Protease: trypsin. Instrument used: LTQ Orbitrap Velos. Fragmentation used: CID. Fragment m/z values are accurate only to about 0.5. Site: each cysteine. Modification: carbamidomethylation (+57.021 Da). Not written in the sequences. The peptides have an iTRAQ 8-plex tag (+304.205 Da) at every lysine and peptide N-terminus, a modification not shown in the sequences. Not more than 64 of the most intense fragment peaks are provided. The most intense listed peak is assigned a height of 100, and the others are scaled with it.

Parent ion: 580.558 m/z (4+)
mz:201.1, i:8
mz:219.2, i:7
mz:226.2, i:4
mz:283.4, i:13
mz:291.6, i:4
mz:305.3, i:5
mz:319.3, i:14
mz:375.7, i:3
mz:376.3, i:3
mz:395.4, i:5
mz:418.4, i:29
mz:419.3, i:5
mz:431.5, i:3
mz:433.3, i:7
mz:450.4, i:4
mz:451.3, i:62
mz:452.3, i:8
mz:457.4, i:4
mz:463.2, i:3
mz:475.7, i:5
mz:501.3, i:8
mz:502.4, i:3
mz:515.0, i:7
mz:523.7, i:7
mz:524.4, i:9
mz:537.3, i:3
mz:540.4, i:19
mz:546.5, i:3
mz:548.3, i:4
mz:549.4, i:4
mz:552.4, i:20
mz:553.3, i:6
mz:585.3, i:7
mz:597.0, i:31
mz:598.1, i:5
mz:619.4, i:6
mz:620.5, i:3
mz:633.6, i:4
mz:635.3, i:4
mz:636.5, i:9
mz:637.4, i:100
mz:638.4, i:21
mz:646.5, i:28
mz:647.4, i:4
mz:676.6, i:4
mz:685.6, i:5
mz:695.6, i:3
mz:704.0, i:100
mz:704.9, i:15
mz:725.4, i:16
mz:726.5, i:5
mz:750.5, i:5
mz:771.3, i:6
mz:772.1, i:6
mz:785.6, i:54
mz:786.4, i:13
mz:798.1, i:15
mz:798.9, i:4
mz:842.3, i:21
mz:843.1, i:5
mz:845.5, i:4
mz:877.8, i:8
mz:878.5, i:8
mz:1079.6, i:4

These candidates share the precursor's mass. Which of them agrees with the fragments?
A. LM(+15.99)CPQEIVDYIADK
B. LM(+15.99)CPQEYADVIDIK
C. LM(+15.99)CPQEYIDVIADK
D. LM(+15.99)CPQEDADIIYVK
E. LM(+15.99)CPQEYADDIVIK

Answer: A
Number of matched b and y ions: 16 for A, 9 for B, 14 for C, 9 for D and 9 for E.

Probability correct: 0.99
Identified fragments:
- 283.4: b2^2+
- 319.3: y3^2+
- 418.4: b1
- 419.3: b1 M+1
- 451.3: y1
- 452.3: y1 M+1
- 537.3: a2
- 540.4: b6^2+
- 597.0: b7^2+
- 619.4: y3-H2O
- 637.4: y3
- 638.4: y3 M+1
- 646.5: b8^2+
- 685.6: y9^2+
- 704.0: b9^2+
- 725.4: b3
- 726.5: b3 M+1
- 750.5: y4
- 785.6: b10^2+
- 798.1: y11^2+
- 842.3: b11^2+
- 1079.6: b6